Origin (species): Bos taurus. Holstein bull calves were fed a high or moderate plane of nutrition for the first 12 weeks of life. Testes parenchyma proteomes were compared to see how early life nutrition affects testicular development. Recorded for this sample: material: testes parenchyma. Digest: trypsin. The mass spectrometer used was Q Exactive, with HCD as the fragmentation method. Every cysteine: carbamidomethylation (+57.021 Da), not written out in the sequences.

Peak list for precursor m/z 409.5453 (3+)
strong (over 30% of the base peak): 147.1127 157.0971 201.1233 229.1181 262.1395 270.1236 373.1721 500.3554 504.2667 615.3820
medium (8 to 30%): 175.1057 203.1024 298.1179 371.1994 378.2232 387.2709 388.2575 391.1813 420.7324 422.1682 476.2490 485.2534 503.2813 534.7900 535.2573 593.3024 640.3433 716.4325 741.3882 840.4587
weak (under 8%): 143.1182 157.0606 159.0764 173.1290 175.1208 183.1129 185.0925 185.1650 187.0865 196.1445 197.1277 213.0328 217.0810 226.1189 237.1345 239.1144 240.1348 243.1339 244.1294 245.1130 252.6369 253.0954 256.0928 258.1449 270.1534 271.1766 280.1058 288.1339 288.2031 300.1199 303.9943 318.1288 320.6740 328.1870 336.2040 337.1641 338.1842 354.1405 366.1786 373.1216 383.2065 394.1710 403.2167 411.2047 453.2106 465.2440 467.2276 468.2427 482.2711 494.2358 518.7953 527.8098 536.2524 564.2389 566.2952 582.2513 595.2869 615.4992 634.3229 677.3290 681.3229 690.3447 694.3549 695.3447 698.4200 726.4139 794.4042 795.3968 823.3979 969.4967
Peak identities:
147.1127  y1 +K
262.1395  y2 +D
422.1682  y3 +C
535.2573  y4 +L
634.3229  y5 +V
237.1345  b2 +VH
336.2040  b3 +V
465.2440  b4 +E
593.3024  b5 +Q
244.1294  y2-H2O
245.1130  y2-NH3
First choice: VHVEQVLCDK (confidence 0.90)
Mods: only the fixed ones | Intensity explained: 12% | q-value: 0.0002 | Precursor neutral mass: 1225.614 Da | Stretches of unproven order: V1-H2